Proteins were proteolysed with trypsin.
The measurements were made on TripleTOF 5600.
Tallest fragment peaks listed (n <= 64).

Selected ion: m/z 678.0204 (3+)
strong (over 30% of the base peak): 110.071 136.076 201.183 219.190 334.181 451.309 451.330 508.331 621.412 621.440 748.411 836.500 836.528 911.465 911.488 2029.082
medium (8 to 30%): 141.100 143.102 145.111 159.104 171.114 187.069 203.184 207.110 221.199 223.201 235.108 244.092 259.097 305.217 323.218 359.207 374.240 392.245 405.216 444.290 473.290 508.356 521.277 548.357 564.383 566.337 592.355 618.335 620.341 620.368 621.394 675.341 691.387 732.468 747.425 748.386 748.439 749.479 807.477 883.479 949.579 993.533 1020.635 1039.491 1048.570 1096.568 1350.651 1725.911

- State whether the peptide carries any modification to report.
  Yes: an iTRAQ 8-plex tag on the N-terminus and an iTRAQ 8-plex tag on K14.

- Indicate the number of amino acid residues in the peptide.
  Length: 14 residues.

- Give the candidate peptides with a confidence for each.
  [iTRAQ8plex]-SEVAGYQGEGELGK[iTRAQ8plex]
Match probability: 0.99

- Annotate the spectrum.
  136.08 imm(Y); 244.09 internal GEG; 392.25 b1; 451.31 y1; 508.33 y2; 521.28 b2; 592.36 a3; 620.37 b3; 621.41 y3; 691.39 b4; 732.47 y4-H2O; 748.41 b5; 807.48 y5; 883.48 a6; 911.49 b6; 993.53 y7; 1096.57 b8

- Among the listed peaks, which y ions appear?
  y1, y2, y3, y5 and y7.

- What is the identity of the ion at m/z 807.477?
  m/z 807.477 is assigned as y5, that is, the last 5 residues (GELGK), charge 1+.

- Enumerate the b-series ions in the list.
  b1, b2, b3, b4, b5, b6 and b8.

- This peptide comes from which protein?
  Malate dehydrogenase (Ahy_B03g066347, A0A445A3S6), residues 84 to 97; the same sequence is also encoded elsewhere (other genes: 1).